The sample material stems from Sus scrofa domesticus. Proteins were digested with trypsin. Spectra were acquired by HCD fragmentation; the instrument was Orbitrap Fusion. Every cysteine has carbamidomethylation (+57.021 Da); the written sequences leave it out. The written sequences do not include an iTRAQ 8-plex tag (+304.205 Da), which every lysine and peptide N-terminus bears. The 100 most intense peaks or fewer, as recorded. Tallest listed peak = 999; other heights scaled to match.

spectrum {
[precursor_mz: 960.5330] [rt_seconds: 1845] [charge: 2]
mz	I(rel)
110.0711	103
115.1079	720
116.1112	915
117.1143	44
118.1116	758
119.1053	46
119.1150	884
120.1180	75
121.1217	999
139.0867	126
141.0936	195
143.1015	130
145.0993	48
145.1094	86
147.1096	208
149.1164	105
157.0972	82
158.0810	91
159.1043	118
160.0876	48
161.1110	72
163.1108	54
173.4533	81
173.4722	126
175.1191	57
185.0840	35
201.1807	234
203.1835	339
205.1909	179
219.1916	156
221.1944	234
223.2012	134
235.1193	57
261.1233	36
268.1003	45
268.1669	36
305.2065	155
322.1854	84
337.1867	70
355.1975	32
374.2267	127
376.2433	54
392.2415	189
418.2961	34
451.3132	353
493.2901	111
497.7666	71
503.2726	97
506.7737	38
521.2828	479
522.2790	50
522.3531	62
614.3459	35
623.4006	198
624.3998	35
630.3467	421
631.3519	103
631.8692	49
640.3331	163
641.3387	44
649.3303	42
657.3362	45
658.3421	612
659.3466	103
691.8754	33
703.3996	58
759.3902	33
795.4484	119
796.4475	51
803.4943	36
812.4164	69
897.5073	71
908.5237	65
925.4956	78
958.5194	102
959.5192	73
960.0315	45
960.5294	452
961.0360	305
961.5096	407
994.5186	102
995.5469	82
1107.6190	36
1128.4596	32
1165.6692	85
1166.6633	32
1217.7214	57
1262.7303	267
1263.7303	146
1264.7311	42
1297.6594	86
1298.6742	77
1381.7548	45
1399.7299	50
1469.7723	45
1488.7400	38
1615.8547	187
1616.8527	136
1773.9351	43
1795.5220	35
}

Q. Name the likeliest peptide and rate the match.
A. SEHPGLSIGDTAK
Estimated confidence: 99%

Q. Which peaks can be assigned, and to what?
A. imm. H (110.0711) | reporter (115.1079) | reporter (116.1112) | reporter (117.1143) | reporter (118.1116) | reporter (119.1053) | reporter (119.1150) | reporter (120.1180) | reporter (121.1217) | internal-HP (235.1193) | internal-PGL (268.1669) | internal-PGLS (355.1975) | b1 (392.2415) | y1 (451.3132) | a2 (493.2901) | b7-H2O^2 (497.7666) | b2-H2O (503.2726) | b7^2 (506.7737) | b2 (521.2828) | y2 (522.3531) | y3 (623.4006) | y3 isotope (624.3998) | a3 (630.3467) | a3 isotope (631.3519) | y10^2 (631.8692) | b3-H2O (640.3331) | b3-H2O isotope (641.3387) | b10^2 (649.3303) | b3 (658.3421) | b3 isotope (659.3466) | y11-NH3^2 (691.8754) | y5 (795.4484) | y5 isotope (796.4475) | b5 (812.4164) | a6 (897.5073) | y6 (908.5237) | b6 (925.4956) | precursor^2 (960.5294) | precursor^2 isotope (961.0360) | b7-H2O (994.5186) | y7 (995.5469) | b8-H2O (1107.6190) | y9 (1165.6692) | y9 isotope (1166.6633) | y10 (1262.7303) | y10 isotope (1263.7303) | y10 2nd isotope (1264.7311) | b10 (1297.6594) | y11-H2O (1381.7548) | b12 (1469.7723)

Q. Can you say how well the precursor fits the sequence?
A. The calculated m/z equals 960.5360; accordingly, the error equals -3.1 ppm.

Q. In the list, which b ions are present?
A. b1, b2, b3, b5, b6, b7, b10 and b12.